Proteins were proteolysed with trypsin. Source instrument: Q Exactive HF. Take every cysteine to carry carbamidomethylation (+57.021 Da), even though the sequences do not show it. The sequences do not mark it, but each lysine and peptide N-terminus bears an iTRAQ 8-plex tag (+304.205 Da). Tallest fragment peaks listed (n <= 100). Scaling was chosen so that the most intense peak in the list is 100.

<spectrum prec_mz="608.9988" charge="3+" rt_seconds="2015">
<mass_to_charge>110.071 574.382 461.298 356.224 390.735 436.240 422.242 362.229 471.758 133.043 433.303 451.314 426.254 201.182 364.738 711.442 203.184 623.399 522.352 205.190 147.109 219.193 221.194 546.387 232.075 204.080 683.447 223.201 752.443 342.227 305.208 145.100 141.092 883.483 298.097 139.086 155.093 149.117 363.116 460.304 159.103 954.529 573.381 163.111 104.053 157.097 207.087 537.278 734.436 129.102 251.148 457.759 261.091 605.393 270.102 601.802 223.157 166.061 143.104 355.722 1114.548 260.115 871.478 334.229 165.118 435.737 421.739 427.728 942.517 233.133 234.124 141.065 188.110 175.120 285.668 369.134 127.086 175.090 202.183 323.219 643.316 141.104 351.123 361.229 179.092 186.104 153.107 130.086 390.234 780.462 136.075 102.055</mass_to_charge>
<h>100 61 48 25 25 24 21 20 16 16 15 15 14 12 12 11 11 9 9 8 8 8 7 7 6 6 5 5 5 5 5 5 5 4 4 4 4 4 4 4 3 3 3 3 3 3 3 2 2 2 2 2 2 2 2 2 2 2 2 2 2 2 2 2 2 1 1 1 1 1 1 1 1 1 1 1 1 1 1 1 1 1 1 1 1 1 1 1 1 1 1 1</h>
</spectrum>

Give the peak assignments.
mz,ion
451.314,y1
522.352,y2
623.399,y3
752.443,y4
883.483,y5
954.529,y6
1114.548,y7
362.229,b1
461.298,b2
574.382,b3
711.442,b4
356.224,b4^2
871.478,b5
436.240,b5^2
942.517,b6
471.758,b6^2
537.278,b7^2
601.802,b8^2
605.393,y3-H2O
734.436,y4-H2O
643.316,b9-H2O^2
433.303,a2
546.387,a3
683.447,a4
204.080,internal CA-CO
232.075,internal CA
251.148,internal LH
261.091,internal ME
270.102,internal HC-CO
298.097,internal HC
363.116,internal CAM
369.134,internal HCA
102.055,imm. E
104.053,imm. M
110.071,imm. H
133.043,imm. C(cam)

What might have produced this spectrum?
GVLHCAMETAK
Reliability: very strong

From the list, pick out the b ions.
b1, b2, b3, b4, b5, b6, b7 and b8.

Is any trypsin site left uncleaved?
Zero missed sites.

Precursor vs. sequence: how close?
Theoretical m/z 609.0022; mass error -5.6 ppm.